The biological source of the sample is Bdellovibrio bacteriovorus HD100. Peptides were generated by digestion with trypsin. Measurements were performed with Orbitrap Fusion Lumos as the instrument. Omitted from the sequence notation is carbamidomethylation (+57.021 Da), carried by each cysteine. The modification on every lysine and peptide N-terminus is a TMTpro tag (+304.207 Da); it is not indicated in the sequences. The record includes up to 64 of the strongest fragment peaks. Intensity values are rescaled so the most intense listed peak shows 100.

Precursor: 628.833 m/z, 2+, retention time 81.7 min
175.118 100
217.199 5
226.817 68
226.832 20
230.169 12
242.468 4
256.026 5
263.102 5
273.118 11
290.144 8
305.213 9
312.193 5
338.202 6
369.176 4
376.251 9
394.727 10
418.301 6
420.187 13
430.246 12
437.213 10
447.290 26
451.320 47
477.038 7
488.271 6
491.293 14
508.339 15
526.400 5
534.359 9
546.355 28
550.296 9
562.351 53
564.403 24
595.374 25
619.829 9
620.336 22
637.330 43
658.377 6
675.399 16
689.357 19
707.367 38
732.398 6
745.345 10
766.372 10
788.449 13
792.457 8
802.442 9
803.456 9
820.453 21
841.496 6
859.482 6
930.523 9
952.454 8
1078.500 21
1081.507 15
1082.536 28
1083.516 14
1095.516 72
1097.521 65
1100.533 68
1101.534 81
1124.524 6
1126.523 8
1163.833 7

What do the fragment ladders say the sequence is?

The precursor at m/z 628.833, charge 2+, has a neutral mass of 1255.651 Da.

y ions read from the C-terminal end; the starting point is water plus a proton (19.018):
y1 175.118: +156.100 = R
y2 290.144: +115.026 = D
y3 437.213: +147.069 = F
y4 550.296: +113.083 = L/I
y5 637.330: +87.034 = S
y6 766.372: +129.042 = E
Taking the last y ion from MH+ leaves 490.29 = W with the terminal +304.21

b fragments, read from the N-terminus, starting with one proton (1.007):
b1 491.293: +490.286 = W with the terminal +304.21
b2 620.336: +129.043 = E
b3 707.367: +87.031 = S
b4 820.453: +113.086 = L/I
b6 1082.536: +262.083 = a gap that could be D + F, or M + M
Gap between the last b ion and the whole peptide (MH+, less water): 156.11 = R

We match the spectrum to WESLFDR, calculated mass 1255.652 Da. The mass differences alone cannot distinguish L from I.

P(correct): 0.99
Annotation: {"175.118": "y1", "637.330": "y5", "707.367": "b3", "1082.536": "b6", "620.336": "b2", "820.453": "b4", "689.357": "b3-H2O", "491.293": "b1", "420.187": "y3-NH3", "273.118": "y2-NH3", "437.213": "y3", "766.372": "y6", "550.296": "y4", "619.829": "precursor-H2O^2+", "305.213": "whole tag", "802.442": "b4-H2O", "792.457": "a4", "290.144": "y2"}